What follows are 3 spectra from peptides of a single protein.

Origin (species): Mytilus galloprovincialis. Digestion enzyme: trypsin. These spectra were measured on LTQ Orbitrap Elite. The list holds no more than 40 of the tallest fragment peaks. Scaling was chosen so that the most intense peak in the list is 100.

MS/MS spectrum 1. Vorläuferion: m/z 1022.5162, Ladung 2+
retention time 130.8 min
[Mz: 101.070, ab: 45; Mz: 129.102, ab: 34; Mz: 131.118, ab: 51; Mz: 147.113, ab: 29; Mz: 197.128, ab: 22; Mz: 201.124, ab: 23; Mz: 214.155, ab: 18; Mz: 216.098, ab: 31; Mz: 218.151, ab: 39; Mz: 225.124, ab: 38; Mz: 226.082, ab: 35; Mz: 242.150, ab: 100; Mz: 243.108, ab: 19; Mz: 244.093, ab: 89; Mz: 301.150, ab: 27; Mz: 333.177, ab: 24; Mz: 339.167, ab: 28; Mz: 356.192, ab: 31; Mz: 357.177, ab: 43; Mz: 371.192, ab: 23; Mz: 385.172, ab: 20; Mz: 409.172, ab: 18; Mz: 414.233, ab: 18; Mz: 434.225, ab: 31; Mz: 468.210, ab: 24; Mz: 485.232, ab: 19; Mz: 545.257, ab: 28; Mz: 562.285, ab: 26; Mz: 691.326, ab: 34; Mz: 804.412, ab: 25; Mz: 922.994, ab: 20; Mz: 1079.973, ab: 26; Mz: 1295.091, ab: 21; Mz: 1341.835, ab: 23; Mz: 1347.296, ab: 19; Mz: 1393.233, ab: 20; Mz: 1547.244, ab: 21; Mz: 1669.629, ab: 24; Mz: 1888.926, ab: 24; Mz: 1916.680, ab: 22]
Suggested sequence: LQNELDQVTAQLEQTDAK, probability 0.99
Assigned peaks: {"101.07": "Imm-Q", "129.10": "y1-18", "147.11": "y1", "201.12": "y2-17", "214.16": "a2", "216.10": "NE-28 internal", "218.15": "y2", "225.12": "b2-17", "226.08": "NE-18 internal", "242.15": "b2", "243.11": "QN internal", "244.09": "NE internal", "301.15": "TAQ internal", "333.18": "y3", "339.17": "b3-17", "356.19": "b3", "357.18": "NEL internal", "371.19": "QLE internal", "414.23": "TAQL internal", "434.23": "y4", "468.21": "b4-17", "485.23": "b4", "545.26": "y5-17", "562.29": "y5", "691.33": "y6", "804.41": "y7"}

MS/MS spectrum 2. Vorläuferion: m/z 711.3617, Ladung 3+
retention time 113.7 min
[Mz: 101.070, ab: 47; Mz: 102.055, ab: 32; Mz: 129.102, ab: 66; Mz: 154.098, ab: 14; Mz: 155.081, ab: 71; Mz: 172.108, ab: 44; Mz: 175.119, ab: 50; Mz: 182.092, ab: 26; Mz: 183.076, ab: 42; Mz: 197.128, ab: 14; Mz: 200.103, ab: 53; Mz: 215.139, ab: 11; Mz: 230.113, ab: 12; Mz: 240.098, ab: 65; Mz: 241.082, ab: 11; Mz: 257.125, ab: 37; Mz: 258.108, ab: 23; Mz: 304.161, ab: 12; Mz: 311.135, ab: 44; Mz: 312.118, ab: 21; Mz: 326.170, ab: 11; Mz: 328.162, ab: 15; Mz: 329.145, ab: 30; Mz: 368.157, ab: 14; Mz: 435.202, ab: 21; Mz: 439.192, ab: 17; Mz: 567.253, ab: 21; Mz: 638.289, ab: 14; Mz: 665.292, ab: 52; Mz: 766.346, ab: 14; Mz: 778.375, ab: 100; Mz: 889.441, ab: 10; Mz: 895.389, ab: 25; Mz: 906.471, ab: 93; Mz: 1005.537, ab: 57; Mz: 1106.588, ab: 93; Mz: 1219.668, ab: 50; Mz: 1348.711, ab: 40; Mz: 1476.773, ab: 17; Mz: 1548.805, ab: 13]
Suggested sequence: QAEQQAQELTVKLTEMER, probability 0.99
Assigned peaks: {"101.07": "a1", "102.06": "Imm-E", "172.11": "a2", "175.12": "y1", "182.09": "b2-18", "183.08": "b2-17", "197.13": "LT-18 internal", "200.10": "b2", "215.14": "LT internal", "230.11": "EQ-28 internal", "240.10": "EQ-18 internal", "257.13": "QQ internal", "258.11": "EQ internal", "304.16": "y2", "311.14": "b3-18", "312.12": "b3-17", "328.16": "QQA internal", "329.15": "b3", "435.20": "y3", "439.19": "b4-18", "567.25": "b5-18", "638.29": "b6-18", "665.29": "y5", "766.35": "b7-18", "778.38": "y6", "889.44": "y7-17", "895.39": "b8-18", "906.47": "y7", "1005.54": "y8", "1106.59": "y9", "1219.67": "y10", "1348.71": "y11", "1476.77": "y12"}

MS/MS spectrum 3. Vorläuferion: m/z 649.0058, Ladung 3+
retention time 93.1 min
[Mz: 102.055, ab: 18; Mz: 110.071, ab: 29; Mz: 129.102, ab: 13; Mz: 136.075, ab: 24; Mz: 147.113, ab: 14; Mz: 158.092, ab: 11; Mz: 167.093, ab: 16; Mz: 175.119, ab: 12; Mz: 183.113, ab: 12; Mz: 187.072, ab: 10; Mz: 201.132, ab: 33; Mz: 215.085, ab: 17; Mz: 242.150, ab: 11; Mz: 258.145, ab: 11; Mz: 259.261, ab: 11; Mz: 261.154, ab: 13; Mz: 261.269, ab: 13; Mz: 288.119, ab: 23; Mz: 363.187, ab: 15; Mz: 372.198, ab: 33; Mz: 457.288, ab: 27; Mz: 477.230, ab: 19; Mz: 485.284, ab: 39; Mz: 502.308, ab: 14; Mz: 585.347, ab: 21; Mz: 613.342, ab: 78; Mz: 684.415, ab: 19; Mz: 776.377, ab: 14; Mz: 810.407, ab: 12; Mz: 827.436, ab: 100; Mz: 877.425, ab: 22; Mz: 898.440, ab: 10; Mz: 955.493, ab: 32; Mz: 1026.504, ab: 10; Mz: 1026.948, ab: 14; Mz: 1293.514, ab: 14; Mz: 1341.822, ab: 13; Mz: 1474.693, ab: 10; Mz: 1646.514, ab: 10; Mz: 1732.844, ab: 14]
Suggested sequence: RSQLQVDQLTADLNSEK, probability 0.99
Assigned peaks: {"102.06": "Imm-E", "129.10": "y1-18", "147.11": "y1", "187.07": "AD internal", "242.15": "QL internal", "258.15": "y2-18", "288.12": "TAD internal", "363.19": "y3", "372.20": "b3", "457.29": "a4", "477.23": "y4", "485.28": "b4", "585.35": "a5", "613.34": "b5", "776.38": "y7", "810.41": "b7-17", "827.44": "b7", "877.43": "y8", "955.49": "b8"}

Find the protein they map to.
Myosin heavy chain (MGAL_10B062845, A0A8B6EPW8).

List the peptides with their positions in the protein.
QAEQQAQELTVKLTEMER (781-798), LQNELDQVTAQLEQTDAK (810-827), RSQLQVDQLTADLNSEK (1286-1302).

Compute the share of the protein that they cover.
The covered part amounts to 53 of 1489 residues (4%).